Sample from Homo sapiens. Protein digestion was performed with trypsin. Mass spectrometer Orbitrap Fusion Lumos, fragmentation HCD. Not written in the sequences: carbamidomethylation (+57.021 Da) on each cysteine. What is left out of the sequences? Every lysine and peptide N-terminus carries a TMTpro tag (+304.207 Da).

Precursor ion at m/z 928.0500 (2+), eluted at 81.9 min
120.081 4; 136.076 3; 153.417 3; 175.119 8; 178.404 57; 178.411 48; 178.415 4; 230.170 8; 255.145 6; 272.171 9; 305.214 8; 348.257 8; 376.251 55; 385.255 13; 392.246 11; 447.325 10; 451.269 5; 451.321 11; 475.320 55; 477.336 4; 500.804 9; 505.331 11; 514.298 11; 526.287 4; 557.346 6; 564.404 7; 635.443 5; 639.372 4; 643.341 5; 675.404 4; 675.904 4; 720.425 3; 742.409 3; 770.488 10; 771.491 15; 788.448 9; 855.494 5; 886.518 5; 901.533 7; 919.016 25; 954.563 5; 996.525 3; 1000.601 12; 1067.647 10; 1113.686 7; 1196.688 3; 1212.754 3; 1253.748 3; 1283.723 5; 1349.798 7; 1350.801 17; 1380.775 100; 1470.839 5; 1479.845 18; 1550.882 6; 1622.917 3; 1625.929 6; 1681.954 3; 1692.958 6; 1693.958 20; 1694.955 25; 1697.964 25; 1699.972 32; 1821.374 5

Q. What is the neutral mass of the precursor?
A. 1854.085 Da. Working: subtract the proton mass 1.00728 from the m/z, then multiply by 2.

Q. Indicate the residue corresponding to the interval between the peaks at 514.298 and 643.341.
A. Observed 129.043, residue mass 129.043, matched to glutamate (E).

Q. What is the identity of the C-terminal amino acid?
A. R = arginine.

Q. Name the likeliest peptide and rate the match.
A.
  AVPSELVLVEEIPR - 0.99

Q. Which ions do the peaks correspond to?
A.
y1	175.119
y2-NH3	255.145
y2	272.171
tag ion	305.214
a1	348.257
b1	376.251
y3	385.255
a2	447.325
b2	475.320
y4	514.298
internal PSELV	526.287
internal PSELVL	639.372
y5	643.341
y6	742.409
b5	788.448
y7	855.494
b6	901.533
y8	954.563
b7	1000.601
y9	1067.647
b8	1113.686
y10	1196.688
b9	1212.754
y11	1283.723
y12	1380.775
b11	1470.839
y13	1479.845